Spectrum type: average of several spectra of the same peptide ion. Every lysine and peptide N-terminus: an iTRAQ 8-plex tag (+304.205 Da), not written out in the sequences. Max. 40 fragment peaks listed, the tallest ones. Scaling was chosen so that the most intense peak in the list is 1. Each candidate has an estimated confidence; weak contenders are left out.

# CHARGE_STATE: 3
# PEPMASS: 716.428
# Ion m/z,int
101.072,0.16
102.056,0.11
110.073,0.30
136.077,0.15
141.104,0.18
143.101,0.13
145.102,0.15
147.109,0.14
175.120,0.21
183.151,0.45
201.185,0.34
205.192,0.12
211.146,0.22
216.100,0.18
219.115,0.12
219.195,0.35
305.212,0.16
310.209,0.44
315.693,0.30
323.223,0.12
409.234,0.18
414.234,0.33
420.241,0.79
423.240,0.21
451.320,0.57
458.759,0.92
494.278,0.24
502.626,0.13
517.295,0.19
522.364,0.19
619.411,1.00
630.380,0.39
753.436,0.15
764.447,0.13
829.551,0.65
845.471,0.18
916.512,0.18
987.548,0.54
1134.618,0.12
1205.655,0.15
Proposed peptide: DPISQAAFALPLPAK - 0.99
Elemental formula: C86[13C]14H163N23[15N]2O26
Calculated monoisotopic mass: 2146.2611 Da
Share of listed intensity explained: 56%
Bond coverage: 11 of 14
Taxon: Escherichia coli
Residues whose order the peaks leave open: S4-Q5, P11-L12, P13-A14
Identified fragments:
619.411: y3
420.241: b1
829.551: y5
451.320: y1
987.548: b7
183.151: int(PI-CO)
310.209: y3 2+
630.380: b3
211.146: int(PI)
517.295: b2
916.512: b6
845.471: b5
216.100: int(SQ)
305.212: cleaved tag
101.072: Q immonium
1205.655: b9
219.115: int(AF)
1134.618: b8

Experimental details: Sample from Escherichia coli. MS/MS fragmentation: HCD.